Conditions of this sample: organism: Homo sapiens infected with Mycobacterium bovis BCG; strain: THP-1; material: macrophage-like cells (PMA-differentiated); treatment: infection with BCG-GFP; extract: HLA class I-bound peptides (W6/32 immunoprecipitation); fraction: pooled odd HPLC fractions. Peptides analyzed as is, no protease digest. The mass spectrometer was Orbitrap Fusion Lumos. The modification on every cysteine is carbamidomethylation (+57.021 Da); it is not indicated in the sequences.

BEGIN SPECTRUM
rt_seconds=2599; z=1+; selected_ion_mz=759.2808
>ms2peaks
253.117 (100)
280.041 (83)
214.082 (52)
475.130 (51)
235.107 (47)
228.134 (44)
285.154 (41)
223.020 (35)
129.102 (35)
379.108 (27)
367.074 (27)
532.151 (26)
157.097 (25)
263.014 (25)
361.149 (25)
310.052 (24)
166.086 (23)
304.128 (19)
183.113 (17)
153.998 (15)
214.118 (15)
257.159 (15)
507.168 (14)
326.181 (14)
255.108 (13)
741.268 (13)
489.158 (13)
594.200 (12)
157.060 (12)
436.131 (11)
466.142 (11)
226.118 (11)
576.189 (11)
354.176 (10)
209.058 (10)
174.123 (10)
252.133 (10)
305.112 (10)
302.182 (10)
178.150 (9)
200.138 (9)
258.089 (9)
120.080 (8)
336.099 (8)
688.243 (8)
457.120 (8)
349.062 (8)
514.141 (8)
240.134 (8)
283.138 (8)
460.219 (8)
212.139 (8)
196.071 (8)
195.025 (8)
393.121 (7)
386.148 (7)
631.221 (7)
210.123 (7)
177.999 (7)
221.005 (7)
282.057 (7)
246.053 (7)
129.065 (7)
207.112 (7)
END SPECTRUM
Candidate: MM[Oxidation]GGGGSF
Assignment confidence: low
Alternative assignments: M[Oxidation]MGGGGSF - very low; MCASGSF - very low
Fragment annotation, taking the likeliest candidate: 166.086 (y1), 253.117 (y2), 336.099 (b3), 393.121 (b4), 507.168 (b6), 594.200 (b7), 235.107 (y2-H2O), 386.148 (b5-CH4SO), 489.158 (b6-H2O), 576.189 (b7-H2O), 741.268 (parent-H2O), 120.080 (immonium F)